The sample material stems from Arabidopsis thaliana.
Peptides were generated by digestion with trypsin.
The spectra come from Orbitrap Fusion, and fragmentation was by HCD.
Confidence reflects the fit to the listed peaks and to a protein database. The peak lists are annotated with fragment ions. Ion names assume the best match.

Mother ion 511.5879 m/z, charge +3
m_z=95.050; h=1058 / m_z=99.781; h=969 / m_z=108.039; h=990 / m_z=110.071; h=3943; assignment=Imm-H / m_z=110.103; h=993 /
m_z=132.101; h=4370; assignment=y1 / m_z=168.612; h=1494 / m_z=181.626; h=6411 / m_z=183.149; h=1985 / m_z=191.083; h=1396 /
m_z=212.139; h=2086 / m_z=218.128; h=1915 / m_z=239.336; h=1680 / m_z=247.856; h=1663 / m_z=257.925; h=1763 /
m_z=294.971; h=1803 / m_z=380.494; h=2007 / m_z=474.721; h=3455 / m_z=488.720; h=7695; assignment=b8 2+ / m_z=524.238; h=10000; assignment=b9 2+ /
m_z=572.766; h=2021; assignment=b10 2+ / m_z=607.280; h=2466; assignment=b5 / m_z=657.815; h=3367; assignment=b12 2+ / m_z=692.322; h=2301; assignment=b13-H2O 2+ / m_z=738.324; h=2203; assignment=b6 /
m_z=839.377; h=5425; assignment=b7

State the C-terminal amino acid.
That is leucine or isoleucine (L/I).

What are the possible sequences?
RSAEYMTHAPLGSL
Match confidence: 0.99

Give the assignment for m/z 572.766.
The annotation at m/z 572.766 is b10 2+, which stands for the first 10 residues (RSAEYMTHAP), charge 2+.

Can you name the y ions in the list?
y1.